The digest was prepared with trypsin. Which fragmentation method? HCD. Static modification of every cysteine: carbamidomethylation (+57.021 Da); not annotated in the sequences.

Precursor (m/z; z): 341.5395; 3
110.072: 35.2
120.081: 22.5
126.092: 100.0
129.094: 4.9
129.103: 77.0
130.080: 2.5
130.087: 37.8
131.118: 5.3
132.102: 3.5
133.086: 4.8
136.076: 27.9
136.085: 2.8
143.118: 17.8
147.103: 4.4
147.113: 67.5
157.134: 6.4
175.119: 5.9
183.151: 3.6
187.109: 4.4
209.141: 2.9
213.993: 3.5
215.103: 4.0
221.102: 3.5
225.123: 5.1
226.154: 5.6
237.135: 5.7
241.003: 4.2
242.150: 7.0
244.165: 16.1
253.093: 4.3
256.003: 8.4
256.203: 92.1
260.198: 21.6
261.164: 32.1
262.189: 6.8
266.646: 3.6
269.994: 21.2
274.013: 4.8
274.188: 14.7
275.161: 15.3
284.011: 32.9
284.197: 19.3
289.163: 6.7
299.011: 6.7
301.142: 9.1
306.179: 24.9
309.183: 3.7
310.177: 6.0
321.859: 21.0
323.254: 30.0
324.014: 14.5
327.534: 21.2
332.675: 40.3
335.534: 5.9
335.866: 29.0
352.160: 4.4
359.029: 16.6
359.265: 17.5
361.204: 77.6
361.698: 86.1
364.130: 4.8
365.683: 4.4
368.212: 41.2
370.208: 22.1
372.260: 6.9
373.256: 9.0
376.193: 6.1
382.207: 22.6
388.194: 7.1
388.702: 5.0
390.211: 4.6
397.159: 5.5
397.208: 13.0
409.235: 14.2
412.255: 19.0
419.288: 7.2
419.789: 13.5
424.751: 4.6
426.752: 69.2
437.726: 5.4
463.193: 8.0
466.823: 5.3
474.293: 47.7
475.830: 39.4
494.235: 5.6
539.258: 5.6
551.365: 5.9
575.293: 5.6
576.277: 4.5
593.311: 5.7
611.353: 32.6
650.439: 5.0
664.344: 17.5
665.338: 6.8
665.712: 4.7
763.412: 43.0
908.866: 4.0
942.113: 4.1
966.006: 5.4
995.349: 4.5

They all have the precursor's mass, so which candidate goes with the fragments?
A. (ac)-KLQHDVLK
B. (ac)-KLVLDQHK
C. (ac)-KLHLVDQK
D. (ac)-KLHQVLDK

Choose A, (ac)-KLQHDVLK. How many b and y ions match? 15 for A, 4 for B, 4 for C and 6 for D.

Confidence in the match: 98%
Labelled peaks: imm H = 110.07, y1-H2O = 129.10, y1-NH3 = 130.09, a1 = 143.12, y1 = 147.11, internal DV-CO = 187.11, internal DV = 215.10, internal LQ = 242.15, internal HD = 253.09, a2 = 256.20, y2 = 260.20, b4-NH3++ = 266.65, b4++ = 275.16, b2 = 284.20, y5++ = 306.18, b5++ = 332.68, precursor-H2O+++ = 335.53, precursor-NH3+++ = 335.87, internal HDV = 352.16, y3 = 359.27, y6-H2O++ = 361.20, y6-NH3++ = 361.70, y6++ = 370.21, b6++ = 382.21, b3 = 412.26, y7++ = 426.75, y4 = 474.29, internal LQHD = 494.24, y5 = 611.35, b5 = 664.34, b6 = 763.41